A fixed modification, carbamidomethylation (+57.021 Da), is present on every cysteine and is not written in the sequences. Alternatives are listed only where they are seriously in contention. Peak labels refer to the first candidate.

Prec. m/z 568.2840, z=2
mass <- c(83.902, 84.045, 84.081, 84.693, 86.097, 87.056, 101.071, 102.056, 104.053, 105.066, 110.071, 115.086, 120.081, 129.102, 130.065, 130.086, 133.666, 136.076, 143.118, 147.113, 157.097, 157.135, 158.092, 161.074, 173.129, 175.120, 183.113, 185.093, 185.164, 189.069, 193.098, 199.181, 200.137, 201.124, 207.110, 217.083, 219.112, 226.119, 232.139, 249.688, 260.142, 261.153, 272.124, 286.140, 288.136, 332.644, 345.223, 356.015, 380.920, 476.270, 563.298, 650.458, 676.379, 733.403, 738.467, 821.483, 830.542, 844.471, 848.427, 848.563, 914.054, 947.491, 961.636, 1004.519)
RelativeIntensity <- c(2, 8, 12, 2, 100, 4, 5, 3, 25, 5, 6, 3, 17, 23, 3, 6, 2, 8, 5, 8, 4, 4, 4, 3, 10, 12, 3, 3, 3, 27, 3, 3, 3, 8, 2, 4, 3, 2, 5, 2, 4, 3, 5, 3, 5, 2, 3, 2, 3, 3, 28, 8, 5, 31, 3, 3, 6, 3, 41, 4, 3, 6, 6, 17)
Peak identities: 175.120 y1 +R, 232.139 y2 +G, 345.223 y3 +L, 476.270 y4 +M, 563.298 y5 +S, 676.379 y6 +I, 733.403 y7 +G, 848.427 y8 +D, 947.491 y9 +V, 1004.519 y10 +G, 189.069 b2 +MG, 288.136 b3 +V, 158.092 y1-NH3, 161.074 a2, 260.142 a3, 129.102 internal GV-CO, 157.097 internal GV, 173.129 internal IS-CO, 183.113 internal IS-H2O, 201.124 internal IS, 272.124 internal GVD, 286.140 internal DGI, 86.097 Imm-L/I, 104.053 Imm-M
Match: MGVDGISMLGR
Probability correct: 0.99
PTMs: none; Mass error: +0.8 ppm; Matched intensity: 67%; Backbone bonds with an ion: 10 of 10; Source protein: DNA gyrase subunit A (gyrA, B0MGR7); Position in protein: 779-789; Taxon: Anaerostipes caccae; Observed mass: 1134.553 Da

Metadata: The study covers Anaerostipes caccae and Pseudoramibacter alactolyticus. Experimental condition: material: cells; time: mid-exponential phase. Cleaved with trypsin. Spectra from Q Exactive, fragmentation method HCD.